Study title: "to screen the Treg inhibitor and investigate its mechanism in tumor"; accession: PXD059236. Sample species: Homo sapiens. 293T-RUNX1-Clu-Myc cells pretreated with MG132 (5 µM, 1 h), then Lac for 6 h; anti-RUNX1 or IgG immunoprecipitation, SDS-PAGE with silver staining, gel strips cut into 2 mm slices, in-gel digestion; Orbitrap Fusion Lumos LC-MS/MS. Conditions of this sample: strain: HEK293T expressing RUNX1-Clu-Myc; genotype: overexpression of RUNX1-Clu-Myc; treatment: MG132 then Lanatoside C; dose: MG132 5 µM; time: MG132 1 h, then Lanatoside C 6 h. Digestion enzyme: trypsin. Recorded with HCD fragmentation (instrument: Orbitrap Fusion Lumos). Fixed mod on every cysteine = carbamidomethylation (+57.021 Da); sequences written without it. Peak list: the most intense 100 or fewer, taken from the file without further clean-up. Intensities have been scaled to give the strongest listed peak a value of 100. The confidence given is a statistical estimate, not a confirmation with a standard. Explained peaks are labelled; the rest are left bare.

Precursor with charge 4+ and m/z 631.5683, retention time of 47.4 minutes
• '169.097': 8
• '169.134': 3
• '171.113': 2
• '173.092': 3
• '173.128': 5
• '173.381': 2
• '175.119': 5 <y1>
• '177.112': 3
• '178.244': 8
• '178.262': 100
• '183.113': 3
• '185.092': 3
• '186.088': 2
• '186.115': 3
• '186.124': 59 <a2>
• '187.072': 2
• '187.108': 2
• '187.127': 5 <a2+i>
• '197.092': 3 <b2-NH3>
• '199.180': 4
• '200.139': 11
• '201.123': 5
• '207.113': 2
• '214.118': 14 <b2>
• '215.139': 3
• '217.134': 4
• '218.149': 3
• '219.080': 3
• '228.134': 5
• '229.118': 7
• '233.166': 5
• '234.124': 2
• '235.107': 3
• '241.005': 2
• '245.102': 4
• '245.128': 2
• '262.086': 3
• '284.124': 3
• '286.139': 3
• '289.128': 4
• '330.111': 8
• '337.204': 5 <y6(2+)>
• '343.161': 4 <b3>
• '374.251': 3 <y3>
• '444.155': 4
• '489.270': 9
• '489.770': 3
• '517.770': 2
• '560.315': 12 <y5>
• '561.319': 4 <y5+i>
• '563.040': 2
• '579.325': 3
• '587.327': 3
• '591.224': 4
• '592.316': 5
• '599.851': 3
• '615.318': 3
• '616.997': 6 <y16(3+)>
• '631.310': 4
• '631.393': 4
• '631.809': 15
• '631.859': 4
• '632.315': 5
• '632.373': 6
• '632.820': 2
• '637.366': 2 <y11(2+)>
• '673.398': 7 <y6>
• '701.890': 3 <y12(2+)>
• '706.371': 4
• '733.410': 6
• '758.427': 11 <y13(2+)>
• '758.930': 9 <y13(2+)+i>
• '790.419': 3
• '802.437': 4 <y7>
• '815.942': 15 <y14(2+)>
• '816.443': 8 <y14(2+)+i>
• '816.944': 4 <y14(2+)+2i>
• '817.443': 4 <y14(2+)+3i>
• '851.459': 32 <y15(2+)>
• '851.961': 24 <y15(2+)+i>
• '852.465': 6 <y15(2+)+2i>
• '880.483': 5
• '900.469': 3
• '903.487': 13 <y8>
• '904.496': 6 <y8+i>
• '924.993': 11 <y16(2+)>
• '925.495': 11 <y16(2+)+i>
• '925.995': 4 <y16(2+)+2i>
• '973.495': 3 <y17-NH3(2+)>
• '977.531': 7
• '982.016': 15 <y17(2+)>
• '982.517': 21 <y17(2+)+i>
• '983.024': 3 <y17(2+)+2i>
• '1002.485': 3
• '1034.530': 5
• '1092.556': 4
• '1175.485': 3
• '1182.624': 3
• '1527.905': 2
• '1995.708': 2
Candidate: NVEAM(+15.99)NFADIERTITELGEKAR (0.99)
Formula: C106H175N31O38S
Precursor mass error: +0.2 ppm
Explained intensity: 48%
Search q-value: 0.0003
Species: Homo sapiens
Stretches of unproven order: N1-V2, A4-M5, R12-I14, G18-E19, K20-A21